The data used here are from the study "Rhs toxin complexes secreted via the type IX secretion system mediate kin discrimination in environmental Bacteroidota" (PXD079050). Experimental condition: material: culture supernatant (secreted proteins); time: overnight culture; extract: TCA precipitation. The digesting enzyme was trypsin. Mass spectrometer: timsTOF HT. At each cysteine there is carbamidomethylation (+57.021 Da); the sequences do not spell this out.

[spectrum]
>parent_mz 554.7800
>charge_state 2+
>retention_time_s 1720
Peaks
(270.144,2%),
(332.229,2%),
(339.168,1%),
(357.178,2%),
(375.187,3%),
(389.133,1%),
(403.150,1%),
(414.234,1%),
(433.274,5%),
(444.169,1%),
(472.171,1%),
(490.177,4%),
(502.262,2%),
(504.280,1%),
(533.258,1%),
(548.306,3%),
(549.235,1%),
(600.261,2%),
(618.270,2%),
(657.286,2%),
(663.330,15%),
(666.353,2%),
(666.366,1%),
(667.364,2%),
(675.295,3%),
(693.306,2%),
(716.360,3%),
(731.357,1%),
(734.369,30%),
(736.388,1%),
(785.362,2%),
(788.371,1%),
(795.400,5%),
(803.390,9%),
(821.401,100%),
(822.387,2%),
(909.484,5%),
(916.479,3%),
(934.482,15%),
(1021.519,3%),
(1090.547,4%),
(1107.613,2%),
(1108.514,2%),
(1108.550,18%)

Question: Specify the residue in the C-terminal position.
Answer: Lysine, K.

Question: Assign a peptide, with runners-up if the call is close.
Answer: SSISADDTKGK, 99%

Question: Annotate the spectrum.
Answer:
332.229 → y3
433.274 → y4
548.306 → y5
663.330 → y6
734.369 → y7
821.401 → y8
934.482 → y9
1021.519 → y10
375.187 → b4
716.360 → y7-H2O
803.390 → y8-H2O
916.479 → y9-H2O
502.262 → y10-H2O²⁺
270.144 → b3-H2O
357.178 → b4-H2O
1108.550 → parent
389.133 → internal-SADD

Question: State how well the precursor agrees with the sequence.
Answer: Calc. m/z 554.7777, error +4.2 ppm.

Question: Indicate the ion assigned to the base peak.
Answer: m/z 821.401, ion y8, the last 8 residues (SADDTKGK), charge 1+.

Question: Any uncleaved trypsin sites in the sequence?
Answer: Yes, 1; the enzyme did not cut after K9.

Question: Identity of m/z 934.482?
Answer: The peak at m/z 934.482 comes from y9, that is, the last 9 residues (ISADDTKGK), charge 1+.